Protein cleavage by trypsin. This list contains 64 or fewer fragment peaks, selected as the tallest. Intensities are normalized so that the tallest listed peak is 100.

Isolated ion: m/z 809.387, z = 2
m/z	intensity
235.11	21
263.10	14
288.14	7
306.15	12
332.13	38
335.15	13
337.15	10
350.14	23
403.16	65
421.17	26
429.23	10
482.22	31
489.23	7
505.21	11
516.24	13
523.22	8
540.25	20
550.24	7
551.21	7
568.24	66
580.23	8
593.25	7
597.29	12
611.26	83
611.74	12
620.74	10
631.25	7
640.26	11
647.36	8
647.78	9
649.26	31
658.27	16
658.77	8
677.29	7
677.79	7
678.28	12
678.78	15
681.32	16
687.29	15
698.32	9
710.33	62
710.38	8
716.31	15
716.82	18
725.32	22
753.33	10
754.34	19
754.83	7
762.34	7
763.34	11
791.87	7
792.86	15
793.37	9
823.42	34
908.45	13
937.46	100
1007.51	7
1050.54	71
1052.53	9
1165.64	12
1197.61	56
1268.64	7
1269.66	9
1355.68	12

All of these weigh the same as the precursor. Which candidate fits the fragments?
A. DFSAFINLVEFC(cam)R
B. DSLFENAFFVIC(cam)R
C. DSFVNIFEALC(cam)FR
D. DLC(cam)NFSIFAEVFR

A, peptide DFSAFINLVEFC(cam)R. Matched b and y fragment ions: 17 for A, 1 for B, 3 for C and 0 for D.

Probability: 0.99
Fragment ions:
y7	937.46
y4	611.26
y8	1050.54
b5	568.24
b4-H2O	403.16
y5	710.33
y9	1197.61
b3-H2O	332.13
y6	823.42
y3	482.22
b4	421.17
b3	350.14
a2	235.11
a5	540.25
b6	681.32
b2	263.10
y2	335.15
b8	908.45
int. FSA	306.15
y11	1355.68
b5-H2O	550.24
y10	1268.64
int. FSA-H2O	288.14
y4-H2O	593.25
b9	1007.51